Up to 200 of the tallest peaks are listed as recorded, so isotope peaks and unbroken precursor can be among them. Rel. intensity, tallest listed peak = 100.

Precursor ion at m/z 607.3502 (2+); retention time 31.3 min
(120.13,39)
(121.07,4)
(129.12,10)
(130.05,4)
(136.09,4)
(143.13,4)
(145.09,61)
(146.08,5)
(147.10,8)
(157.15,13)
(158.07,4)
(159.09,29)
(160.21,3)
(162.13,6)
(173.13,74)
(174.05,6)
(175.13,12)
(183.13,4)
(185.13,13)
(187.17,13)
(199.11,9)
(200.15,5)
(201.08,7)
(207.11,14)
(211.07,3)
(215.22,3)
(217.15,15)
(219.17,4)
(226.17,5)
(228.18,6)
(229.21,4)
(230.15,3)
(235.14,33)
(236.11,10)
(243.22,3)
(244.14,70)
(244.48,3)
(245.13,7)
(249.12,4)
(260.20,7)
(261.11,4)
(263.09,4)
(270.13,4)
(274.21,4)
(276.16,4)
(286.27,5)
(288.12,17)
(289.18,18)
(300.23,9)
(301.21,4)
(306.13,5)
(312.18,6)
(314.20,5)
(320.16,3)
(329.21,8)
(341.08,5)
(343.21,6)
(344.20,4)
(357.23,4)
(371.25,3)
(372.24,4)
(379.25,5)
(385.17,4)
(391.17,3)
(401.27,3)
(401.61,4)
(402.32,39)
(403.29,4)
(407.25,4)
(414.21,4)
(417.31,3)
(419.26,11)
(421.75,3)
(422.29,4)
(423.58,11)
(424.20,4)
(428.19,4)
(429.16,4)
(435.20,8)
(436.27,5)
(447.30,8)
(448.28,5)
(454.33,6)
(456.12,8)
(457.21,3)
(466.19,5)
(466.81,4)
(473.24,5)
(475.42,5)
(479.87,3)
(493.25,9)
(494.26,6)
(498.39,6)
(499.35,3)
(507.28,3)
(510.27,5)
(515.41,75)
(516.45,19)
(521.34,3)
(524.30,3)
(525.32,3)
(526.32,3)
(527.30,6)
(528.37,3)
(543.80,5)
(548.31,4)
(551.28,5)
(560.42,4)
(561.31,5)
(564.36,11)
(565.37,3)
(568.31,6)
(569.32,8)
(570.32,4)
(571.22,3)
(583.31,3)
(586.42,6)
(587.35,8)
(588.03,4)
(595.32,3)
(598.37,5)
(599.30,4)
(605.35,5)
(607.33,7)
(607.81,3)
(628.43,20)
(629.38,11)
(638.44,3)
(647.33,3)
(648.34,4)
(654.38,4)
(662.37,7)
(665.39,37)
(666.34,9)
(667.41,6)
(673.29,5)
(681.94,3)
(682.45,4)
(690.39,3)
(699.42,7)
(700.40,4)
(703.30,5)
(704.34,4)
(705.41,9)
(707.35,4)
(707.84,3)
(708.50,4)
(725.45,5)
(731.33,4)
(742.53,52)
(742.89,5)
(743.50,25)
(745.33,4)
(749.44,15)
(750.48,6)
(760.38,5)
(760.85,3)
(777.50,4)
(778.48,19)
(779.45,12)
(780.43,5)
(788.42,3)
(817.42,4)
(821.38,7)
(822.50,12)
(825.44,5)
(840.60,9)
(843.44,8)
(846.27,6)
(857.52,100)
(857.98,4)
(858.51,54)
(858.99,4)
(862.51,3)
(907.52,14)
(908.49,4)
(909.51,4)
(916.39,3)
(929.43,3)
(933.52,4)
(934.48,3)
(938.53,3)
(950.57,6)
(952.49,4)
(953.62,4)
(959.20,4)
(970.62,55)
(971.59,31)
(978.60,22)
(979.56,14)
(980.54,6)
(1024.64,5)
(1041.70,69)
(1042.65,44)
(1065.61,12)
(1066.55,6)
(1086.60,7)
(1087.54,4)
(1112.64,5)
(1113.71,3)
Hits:
- TAALDNILLNR	confident
PTMs: none
Formula: C52H92N16O17
Calculated mass: 1212.6826 Da
Precursor error: +2.6 ppm
Bond coverage: 10 of 10
Source protein: histidine kinase (Nmar_1766, A9A3W2)
Taxon: Nitrosopumilus maritimus
Precursor neutral mass: 1212.686 Da
Annotated peaks:
* 175.13 = y1
* 289.18 = y2
* 402.32 = y3
* 515.41 = y4
* 628.43 = y5
* 742.53 = y6
* 857.52 = y7
* 970.62 = y8
* 1041.70 = y9
* 1112.64 = y10
* 173.13 = b2
* 244.14 = b3
* 357.23 = b4
* 586.42 = b6
* 699.42 = b7
* 157.15 = y1-H2O
* 840.60 = y7-NH3
* 226.17 = b3-H2O
* 568.31 = b6-H2O
* 569.32 = b6-NH3
* 907.52 = b9-H2O
* 145.09 = a2
* 329.21 = a4
* 403.29 = y3 isotope
* 516.45 = y4 isotope
* 570.32 = b6-NH3 isotope
* 629.38 = y5 isotope
* 971.59 = y8 isotope
* 1042.65 = y9 isotope
* 1113.71 = y10 isotope

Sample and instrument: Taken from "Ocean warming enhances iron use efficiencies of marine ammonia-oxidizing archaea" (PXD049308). In terms of species, the sample is from Nitrosopumilus maritimus SCM1. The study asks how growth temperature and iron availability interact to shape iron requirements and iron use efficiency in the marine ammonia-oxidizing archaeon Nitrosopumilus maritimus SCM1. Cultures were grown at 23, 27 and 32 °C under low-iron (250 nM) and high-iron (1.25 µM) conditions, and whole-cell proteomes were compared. Recorded for this sample: strain: SCM1; material: whole cells; medium: trace metal clean medium with 1 mM ammonia. Proteolysis was carried out with trypsin. The measurements were made on Orbitrap Fusion. Fragment tolerance: 0.5 m/z.